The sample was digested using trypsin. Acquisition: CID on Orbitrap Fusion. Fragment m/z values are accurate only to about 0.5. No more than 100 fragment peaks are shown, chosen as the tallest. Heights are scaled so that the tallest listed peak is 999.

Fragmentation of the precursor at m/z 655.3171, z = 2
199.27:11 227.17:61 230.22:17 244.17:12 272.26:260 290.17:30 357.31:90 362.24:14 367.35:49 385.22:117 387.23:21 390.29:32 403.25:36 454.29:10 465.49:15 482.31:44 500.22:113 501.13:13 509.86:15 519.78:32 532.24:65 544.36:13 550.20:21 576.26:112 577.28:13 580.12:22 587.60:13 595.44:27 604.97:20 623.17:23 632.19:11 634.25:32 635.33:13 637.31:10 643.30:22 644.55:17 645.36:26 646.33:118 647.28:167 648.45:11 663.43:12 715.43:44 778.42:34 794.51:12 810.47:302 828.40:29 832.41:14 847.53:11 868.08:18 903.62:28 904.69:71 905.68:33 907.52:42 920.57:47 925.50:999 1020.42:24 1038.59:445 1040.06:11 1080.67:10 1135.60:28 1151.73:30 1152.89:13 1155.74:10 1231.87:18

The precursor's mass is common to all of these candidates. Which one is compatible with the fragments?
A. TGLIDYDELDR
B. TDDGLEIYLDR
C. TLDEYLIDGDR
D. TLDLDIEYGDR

It is A, TGLIDYDELDR. Number of matched b and y ions: 19 for A, 6 for B, 4 for C and 5 for D.

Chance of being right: 99%
Assigned peaks: 272.26 [b3] | 290.17 [y2] | 357.31 [a4] | 367.35 [b4-H2O] | 385.22 [b4] | 403.25 [y3] | 482.31 [b5-H2O] | 500.22 [b5] | 501.13 [b5 isotope] | 519.78 [y8 2+] | 532.24 [y4] | 576.26 [y9 2+] | 604.97 [y10 2+] | 645.36 [b6-H2O] | 646.33 [prec-H2O 2+] | 647.28 [y5] | 648.45 [y5 isotope] | 778.42 [b7] | 810.47 [y6] | 925.50 [y7] | 1038.59 [y8] | 1135.60 [b10] | 1151.73 [y9] | 1152.89 [y9 isotope]